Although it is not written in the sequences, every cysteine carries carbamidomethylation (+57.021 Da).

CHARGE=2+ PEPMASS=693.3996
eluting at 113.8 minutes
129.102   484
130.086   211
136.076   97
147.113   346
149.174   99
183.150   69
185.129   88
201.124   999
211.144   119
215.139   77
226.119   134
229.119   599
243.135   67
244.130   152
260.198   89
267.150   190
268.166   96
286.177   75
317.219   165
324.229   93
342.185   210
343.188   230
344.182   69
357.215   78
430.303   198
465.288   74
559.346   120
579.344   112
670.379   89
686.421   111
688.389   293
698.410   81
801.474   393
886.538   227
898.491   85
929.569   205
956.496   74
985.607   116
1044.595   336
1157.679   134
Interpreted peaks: 147.11 -> y1+ +K, 260.20 -> y2+ +I, 317.22 -> y3+ +G, 430.30 -> y4+ +L, 559.35 -> y5+ +E, 688.39 -> y6+ +E, 801.47 -> y7+ +I, 929.57 -> y8+ +K, 465.29 -> y8++, 1044.60 -> y9+ +D, 1157.68 -> y10+ +L, 579.34 -> y10++, 229.12 -> b2+ +DL, 698.41 -> b6+, 956.50 -> b8+ +EE, 129.10 -> y1-H2O+, 130.09 -> y1-NH3+, 670.38 -> y6-H2O+, 201.12 -> a2+, 215.14 -> internal IE-CO, 243.14 -> internal IE, 244.13 -> internal DK, 357.22 -> internal LDK
Possible sequences:
#1 DLLDKIEELGIK (99%)
Mods: none | Elemental formula: C62H108N14O21 | Monoisotopic mass: 1384.7813 Da | Precursor mass error: +2.4 ppm | Bond coverage: 10 of 11 | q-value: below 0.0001 | Protein: DNA-directed RNA polymerase subunit beta' (rpoC, Q8RHI7)

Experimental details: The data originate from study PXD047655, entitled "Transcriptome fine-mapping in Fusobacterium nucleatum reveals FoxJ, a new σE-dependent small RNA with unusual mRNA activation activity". The specimen is from Fusobacterium nucleatum subsp. nucleatum ATCC 23726. Sample conditions: strain: ATCC 23726; material: cells; genome: NZ_CP028109.1. Digestion was done with trypsin. Data were collected with HCD fragmentation on Orbitrap Fusion.